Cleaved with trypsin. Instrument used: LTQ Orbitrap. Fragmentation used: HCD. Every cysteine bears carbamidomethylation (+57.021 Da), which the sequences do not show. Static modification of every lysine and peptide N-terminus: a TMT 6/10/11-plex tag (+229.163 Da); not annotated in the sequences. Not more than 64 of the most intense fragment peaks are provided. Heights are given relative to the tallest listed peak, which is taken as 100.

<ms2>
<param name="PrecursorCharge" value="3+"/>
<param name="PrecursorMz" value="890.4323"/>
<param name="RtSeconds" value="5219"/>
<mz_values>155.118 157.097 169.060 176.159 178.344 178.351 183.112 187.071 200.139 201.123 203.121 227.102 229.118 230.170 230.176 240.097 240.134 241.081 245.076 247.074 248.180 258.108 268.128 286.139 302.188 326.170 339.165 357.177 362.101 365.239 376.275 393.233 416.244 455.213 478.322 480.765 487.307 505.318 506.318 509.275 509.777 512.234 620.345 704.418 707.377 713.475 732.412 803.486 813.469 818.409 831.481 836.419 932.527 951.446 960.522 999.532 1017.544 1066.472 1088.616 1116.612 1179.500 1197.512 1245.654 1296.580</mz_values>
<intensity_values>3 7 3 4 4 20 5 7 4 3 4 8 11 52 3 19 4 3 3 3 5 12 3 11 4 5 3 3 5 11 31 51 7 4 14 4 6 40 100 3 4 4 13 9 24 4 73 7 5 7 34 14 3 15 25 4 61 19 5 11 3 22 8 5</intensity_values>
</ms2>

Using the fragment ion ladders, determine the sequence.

The 3+ precursor ion, m/z 890.4323, has neutral mass 2668.275 Da.

Starting from water plus a proton (19.018), the y series reads from the C-terminus:
y1 376.275: +357.257 = K(+229.16)
y2 505.318: +129.043 = E
y3 620.345: +115.027 = D
y4 707.377: +87.032 = S
y5 836.419: +129.042 = E
y6 951.446: +115.027 = D
y7 1066.472: +115.026 = D
y8 1197.512: +131.040 = M
y9 1296.580: +99.068 = V
Intact peptide (MH+) less the final y ion: 1372.70 = an unresolved gap

The b series is read from the N-terminus and starts from a proton (1.007):
b1 393.233: +392.226 = Y with the terminal +229.16
b2 506.318: +113.085 = L/I
b4 732.412: +226.094 = a gap consistent with E + P
b5 831.481: +99.069 = V
b6 960.522: +129.041 = E
b7 1017.544: +57.022 = G
b8 1116.612: +99.068 = V
b9 1245.654: +129.042 = E

Across the two ladders, b 1245.654 to the complement of y 1296.580: 128.06 = Q

These singly charged ions give only part of the sequence: YL[226.094]VEGVEQVMDDESDEK. Any L could be I.

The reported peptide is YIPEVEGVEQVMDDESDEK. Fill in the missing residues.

PE weighs 226.095, for the gap of 226.094.
Its calculated mass is 2668.283 Da, and the precursor gives 2668.275.

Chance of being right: 99%
Ions assigned:
internal GV: 157.097
internal EG-H2O: 169.060
internal EG: 187.071
internal EV-CO: 201.123
internal PE: 227.102
internal EV: 229.118
intact tag: 230.170
internal EQ-H2O: 240.097
internal DE: 245.076
internal MD: 247.074
internal EQ: 258.108
internal VEG-H2O: 268.128
internal VEG: 286.139
internal PEV: 326.170
internal VEQ-H2O: 339.165
internal VEQ: 357.177
internal MDD: 362.101
a1: 365.239
y1: 376.275
b1: 393.233
internal PEVE: 455.213
a2: 478.322
y2-H2O: 487.307
y2: 505.318
b2: 506.318
internal PEVEG: 512.234
y3: 620.345
a4: 704.418
y4: 707.377
b4: 732.412
a5: 803.486
b5-H2O: 813.469
y5-H2O: 818.409
b5: 831.481
y5: 836.419
a6: 932.527
y6: 951.446
b6: 960.522
b7-H2O: 999.532
b7: 1017.544
y7: 1066.472
a8: 1088.616
b8: 1116.612
y8-H2O: 1179.500
y8: 1197.512
b9: 1245.654
y9: 1296.580